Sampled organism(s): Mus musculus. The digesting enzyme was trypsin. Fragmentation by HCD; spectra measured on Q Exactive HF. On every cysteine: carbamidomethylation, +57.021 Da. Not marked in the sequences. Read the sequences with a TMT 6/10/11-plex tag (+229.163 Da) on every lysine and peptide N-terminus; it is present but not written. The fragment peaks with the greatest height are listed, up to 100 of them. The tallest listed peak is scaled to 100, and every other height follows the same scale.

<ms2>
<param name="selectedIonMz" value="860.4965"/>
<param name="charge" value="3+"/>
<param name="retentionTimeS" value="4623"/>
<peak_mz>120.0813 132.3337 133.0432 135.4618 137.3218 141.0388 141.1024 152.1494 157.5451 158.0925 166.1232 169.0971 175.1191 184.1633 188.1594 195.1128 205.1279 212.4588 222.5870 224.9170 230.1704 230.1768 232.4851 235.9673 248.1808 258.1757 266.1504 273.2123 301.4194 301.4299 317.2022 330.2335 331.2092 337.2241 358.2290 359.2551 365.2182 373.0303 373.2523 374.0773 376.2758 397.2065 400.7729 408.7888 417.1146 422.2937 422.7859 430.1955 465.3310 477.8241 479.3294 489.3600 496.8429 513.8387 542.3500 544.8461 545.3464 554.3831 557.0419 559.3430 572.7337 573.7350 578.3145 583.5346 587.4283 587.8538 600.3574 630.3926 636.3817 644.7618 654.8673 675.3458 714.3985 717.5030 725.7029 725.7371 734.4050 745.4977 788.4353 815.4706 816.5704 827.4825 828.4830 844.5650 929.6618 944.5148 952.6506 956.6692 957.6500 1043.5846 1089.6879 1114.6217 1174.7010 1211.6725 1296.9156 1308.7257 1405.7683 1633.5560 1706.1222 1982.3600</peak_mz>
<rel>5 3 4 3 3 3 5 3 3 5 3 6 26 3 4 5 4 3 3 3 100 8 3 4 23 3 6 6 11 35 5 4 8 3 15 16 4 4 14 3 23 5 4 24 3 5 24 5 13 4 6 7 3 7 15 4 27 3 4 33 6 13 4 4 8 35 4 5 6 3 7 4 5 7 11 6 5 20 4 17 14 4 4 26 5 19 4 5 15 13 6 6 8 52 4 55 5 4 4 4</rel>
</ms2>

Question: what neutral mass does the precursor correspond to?
2578.468 Da = 3 × (m/z − 1.00728).

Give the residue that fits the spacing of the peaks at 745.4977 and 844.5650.
They sit 99.0673 apart, and that matches valine (V) (residue mass 99.0684).

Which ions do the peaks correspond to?
- y1+, 175.1191
- y3+, 331.2092
- y6+, 630.3926
- y8+, 815.4706
- y9+, 944.5148
- y10+, 1043.5846
- y11+, 1114.6217
- y12+, 1211.6725
- y13+, 1308.7257
- y13++, 654.8673
- y14+, 1405.7683
- b1+, 587.4283
- b3+, 745.4977
- b3++, 373.2523
- b4+, 844.5650
- b4++, 422.7859
- b5+, 957.6500
- b5++, 479.3294
- b6++, 559.3430
- b7+, 1174.7010
- b7++, 587.8538
- b8++, 636.3817
- y1-NH3+, 158.0925
- a3+, 717.5030
- a4+, 816.5704
- PA-CO internal, 141.1024
- PA internal, 169.0971
- PP internal, 195.1128
- PPA internal, 266.1504
- PPAV internal, 365.2182
- PAVE internal, 397.2065
- immonium C(cam), 133.0432
- cleaved tag, 230.1704

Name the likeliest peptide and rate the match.
KGTVLCGPPPAVENASLVGVR
Confidence: almost certain, 99%
Next best: none

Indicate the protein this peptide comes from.
Neurocan core protein (Ncan, P55066), residues 1162 to 1182.

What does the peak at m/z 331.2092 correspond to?
The peak at m/z 331.2092 comes from y3+, that is, the last 3 residues (GVR), charge 1+.

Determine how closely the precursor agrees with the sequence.
The expected m/z is 860.4963, making the error +0.2 ppm.